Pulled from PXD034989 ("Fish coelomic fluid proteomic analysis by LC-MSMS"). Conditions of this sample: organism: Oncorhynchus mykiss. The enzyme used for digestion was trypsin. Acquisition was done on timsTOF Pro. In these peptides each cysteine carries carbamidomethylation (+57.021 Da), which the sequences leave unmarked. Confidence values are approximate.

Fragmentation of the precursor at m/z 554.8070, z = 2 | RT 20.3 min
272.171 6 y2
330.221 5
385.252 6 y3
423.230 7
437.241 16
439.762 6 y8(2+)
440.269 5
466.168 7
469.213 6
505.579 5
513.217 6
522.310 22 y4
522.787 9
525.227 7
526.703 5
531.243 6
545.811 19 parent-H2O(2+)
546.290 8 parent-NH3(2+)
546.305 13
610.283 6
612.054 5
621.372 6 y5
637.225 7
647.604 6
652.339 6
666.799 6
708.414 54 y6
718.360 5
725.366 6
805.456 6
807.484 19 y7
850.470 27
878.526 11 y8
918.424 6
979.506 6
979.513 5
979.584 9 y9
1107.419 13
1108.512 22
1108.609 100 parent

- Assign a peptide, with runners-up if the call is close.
  ETAVSVHLPR [firm, 99%]

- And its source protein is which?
  Antithrombin-III (serpinc1, A0A060WIC1, Oncorhynchus mykiss), residues 374 to 383.

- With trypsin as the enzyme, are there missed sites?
  No site was missed.